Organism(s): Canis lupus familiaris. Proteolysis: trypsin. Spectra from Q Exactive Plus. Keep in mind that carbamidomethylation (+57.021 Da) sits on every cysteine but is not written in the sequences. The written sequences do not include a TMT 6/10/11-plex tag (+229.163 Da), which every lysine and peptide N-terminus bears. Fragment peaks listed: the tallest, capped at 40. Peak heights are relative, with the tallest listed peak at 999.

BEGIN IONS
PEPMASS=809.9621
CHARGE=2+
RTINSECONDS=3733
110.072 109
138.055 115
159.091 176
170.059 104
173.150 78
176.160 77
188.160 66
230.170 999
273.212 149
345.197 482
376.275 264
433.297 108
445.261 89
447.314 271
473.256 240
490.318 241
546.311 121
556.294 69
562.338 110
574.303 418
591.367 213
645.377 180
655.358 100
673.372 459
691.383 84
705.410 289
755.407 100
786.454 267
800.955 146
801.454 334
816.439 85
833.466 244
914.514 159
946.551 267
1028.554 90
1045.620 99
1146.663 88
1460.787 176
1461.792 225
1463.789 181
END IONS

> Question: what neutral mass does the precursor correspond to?
Using (m/z − 1.00728) × 2, the mass is 1617.910 Da.

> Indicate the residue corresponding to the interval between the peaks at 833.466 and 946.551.
The gap is 113.085, which matches leucine or isoleucine (L/I), residue mass 113.084.

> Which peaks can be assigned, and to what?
[(230.170, "tag ion"), (345.197, "b1+"), (376.275, "y1+"), (433.297, "y2+"), (445.261, "a2+"), (473.256, "b2+"), (490.318, "y3+"), (546.311, "a3+"), (556.294, "b3-H2O+"), (574.303, "b3+"), (591.367, "y4+"), (645.377, "a4+"), (655.358, "b4-H2O+"), (673.372, "b4+"), (705.410, "y5+"), (786.454, "b5+"), (800.955, "parent-H2O++"), (801.454, "parent-NH3++"), (816.439, "y6-NH3+"), (833.466, "y6+"), (914.514, "b6+"), (946.551, "y7+"), (1028.554, "b7+"), (1045.620, "y8+"), (1146.663, "y9+")]

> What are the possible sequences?
DQTVLQNTGGK
Est. probability: 0.99

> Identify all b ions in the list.
b1, b2, b3, b4, b5, b6 and b7.